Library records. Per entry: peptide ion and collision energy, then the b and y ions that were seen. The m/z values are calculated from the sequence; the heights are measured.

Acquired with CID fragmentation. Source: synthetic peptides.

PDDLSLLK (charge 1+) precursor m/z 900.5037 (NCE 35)
    m=328.114 h=86 "b3"
    m=373.281 h=11 "y3"
    m=441.198 h=47 "b4"
    m=460.313 h=21 "y4"
    m=528.230 h=18 "b5"
    m=573.397 h=78 "y5"
    m=641.314 h=57 "b6"
    m=688.424 h=100 "y6"
    m=754.398 h=53 "b7"
    m=803.451 h=4 "y7"

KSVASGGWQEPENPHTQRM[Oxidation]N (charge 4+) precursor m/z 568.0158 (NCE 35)
    m=315.203 h=2 "b3"
    m=386.240 h=4 "b4"
    m=387.201 h=9 "b8++"
    m=413.856 h=26 "y10+++"
    m=450.211 h=3 "y7++"
    m=451.230 h=20 "b9++"
    m=456.870 h=2 "y11+++"
    m=473.272 h=2 "b5"
    m=499.556 h=13 "y12+++"
    m=507.233 h=10 "y8++"
    m=515.751 h=23 "b10++"
    m=530.293 h=1 "b6"
    m=587.315 h=4 "b7"
    m=599.597 h=1 "y15+++"
    m=611.955 h=2 "b17+++"
    m=620.280 h=100 "y10++"
    m=628.799 h=2 "b12++"
    m=652.287 h=1 "y17+++"
    m=684.802 h=39 "y11++"
    m=685.820 h=12 "b13++"
    m=714.320 h=1 "y19+++"
    m=748.831 h=11 "y12++"
    m=773.394 h=9 "b8"
    m=901.453 h=3 "b9"
    m=1030.495 h=4 "b10"

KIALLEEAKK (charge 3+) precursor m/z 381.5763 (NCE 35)
    m=147.113 h=8 "y1"
    m=157.115 h=8 "b3++"
    m=173.626 h=8 "y3++"
    m=238.147 h=12 "y4++"
    m=242.186 h=2 "b2"
    m=270.199 h=1 "b5++"
    m=275.208 h=4 "y2"
    m=302.669 h=13 "y5++"
    m=313.223 h=2 "b3"
    m=334.721 h=4 "b6++"
    m=346.245 h=25 "y3"
    m=359.211 h=14 "y6++"
    m=415.753 h=9 "y7++"
    m=426.307 h=36 "b4"
    m=451.271 h=71 "y8++"
    m=475.287 h=55 "y4"
    m=498.808 h=16 "b9++"
    m=507.813 h=100 "y9++"
    m=539.392 h=22 "b5"
    m=604.330 h=36 "y5"
    m=668.434 h=7 "b6"
    m=717.414 h=7 "y6"
    m=797.477 h=2 "b7"
    m=830.498 h=2 "y7"
    m=868.514 h=2 "b8"